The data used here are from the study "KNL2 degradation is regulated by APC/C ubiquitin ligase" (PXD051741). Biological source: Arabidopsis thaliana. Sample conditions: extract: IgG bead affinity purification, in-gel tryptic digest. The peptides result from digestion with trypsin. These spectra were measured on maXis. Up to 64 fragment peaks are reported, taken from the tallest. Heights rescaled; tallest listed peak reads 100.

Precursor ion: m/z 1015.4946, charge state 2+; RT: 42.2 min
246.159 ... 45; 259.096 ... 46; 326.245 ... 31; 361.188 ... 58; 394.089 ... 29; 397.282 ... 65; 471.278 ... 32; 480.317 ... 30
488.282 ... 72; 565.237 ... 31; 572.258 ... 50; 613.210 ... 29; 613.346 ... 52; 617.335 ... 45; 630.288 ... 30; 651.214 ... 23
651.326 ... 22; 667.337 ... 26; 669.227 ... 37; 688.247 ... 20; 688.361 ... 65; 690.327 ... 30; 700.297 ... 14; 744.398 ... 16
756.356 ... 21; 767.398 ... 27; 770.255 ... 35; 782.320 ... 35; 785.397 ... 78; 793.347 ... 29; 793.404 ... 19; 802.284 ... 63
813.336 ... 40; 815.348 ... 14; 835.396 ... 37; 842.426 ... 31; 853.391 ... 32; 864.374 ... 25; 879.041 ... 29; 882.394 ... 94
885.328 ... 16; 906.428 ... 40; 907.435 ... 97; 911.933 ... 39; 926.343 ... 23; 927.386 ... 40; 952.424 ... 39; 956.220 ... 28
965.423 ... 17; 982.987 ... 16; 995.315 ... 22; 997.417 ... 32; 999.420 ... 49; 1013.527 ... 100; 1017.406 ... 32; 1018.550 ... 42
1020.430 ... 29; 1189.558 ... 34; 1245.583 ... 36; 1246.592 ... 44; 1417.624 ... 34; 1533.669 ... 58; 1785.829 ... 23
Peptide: IVIATDGDGPGQAM[Oxidation]AEEIAR
Est. probability: 99%
Monoisotopic mass: 2028.9786 Da | Share of listed intensity explained: 31% | Neutral mass: 2028.975 Da | Residues the ladder does not order: I1-I3, T5-D6, G7-D8, P10-Q12, E17-I18, A19-R20
Identified fragments: 246.159 y2 | 326.245 b3 | 397.282 b4 | 480.317 b5-H2O | 488.282 y4 | 613.346 b6 | 617.335 y5 | 688.361 y6 | 767.398 b8-H2O | 785.397 b8 | 835.396 y7 | 842.426 b9 | 906.428 y8 | 1245.583 y12 | 1246.592 y12 13C | 1417.624 y14